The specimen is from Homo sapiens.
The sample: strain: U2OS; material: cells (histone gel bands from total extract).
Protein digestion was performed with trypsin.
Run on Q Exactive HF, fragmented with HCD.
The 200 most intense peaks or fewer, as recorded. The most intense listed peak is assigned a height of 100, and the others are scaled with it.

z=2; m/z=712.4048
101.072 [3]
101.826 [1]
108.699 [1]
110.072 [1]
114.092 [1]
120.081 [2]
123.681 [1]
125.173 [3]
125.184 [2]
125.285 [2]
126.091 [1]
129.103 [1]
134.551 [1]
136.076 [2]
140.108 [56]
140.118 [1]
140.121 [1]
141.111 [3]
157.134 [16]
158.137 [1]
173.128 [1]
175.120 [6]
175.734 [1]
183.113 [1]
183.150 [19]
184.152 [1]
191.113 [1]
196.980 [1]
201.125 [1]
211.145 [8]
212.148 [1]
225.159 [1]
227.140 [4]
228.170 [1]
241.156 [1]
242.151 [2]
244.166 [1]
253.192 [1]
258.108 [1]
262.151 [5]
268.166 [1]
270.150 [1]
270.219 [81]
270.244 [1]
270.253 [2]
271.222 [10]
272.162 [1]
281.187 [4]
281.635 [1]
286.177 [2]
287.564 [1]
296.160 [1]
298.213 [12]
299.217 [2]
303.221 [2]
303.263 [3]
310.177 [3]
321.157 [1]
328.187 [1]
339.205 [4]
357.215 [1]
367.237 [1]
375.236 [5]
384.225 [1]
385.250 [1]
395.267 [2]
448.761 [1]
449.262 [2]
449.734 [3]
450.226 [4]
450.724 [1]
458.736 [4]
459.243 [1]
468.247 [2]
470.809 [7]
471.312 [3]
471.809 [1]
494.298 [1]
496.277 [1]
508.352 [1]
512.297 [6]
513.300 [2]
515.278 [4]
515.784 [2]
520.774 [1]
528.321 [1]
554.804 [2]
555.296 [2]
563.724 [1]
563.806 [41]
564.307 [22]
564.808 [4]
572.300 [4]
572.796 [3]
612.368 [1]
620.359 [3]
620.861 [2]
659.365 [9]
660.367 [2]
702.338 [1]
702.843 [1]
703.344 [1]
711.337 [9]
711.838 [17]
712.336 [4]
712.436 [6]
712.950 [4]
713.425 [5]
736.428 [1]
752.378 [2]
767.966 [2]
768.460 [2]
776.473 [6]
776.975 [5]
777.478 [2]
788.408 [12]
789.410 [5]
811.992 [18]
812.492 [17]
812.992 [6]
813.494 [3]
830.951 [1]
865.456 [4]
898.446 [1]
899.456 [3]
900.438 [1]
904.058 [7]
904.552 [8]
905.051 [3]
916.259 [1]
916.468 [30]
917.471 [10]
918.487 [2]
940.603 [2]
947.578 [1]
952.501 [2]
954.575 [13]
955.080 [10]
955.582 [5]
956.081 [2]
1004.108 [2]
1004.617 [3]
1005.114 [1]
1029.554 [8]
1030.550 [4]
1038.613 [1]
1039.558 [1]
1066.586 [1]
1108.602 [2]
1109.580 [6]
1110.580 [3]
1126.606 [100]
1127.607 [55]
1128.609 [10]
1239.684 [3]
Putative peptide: K(prop)LPIQEFHLSR, strong, 90%
Modified residues: propionylation on K1 | Formula: C66H106N18O17 | Calculated mass: 1422.7983 Da | Bonds covered: 10 of 10 | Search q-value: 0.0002 | Neutral mass: 1422.795 Da | Residues whose order the peaks leave open: none
Identified fragments:
175.120	y1
262.151	y2
375.236	y3
512.297	y4
659.365	y5
788.408	y6
916.468	y7
458.736	y7(2+)
1029.554	y8
515.278	y8(2+)
1126.606	y9
563.806	y9(2+)
1239.684	y10
298.213	b2
395.267	b3
508.352	b4
449.734	y7-H2O(2+)
450.226	y7-NH3(2+)
1108.602	y9-H2O
1109.580	y9-NH3
554.804	y9-H2O(2+)
555.296	y9-NH3(2+)
281.187	b2-NH3
157.134	a1
270.219	a2
173.128	internal LS-CO
183.113	internal LS-H2O
183.150	internal LP-CO
201.125	internal LS
211.145	internal LP
242.151	internal IQ
258.108	internal QE
339.205	internal PIQ
468.247	internal PIQE
752.378	internal PIQEFH
101.072	imm. Q
110.072	imm. H
120.081	imm. F
158.137	a1 isotope
184.152	internal LP-CO isotope
212.148	internal LP isotope
271.222	a2 isotope
299.217	b2 isotope
450.724	y7-NH3(2+) isotope
513.300	y4 isotope
515.784	y8(2+) isotope
564.307	y9(2+) isotope
564.808	y9(2+) 2nd isotope
660.367	y5 isotope
789.410	y6 isotope
917.471	y7 isotope
1030.550	y8 isotope
1110.580	y9-NH3 isotope
1127.607	y9 isotope
1128.609	y9 2nd isotope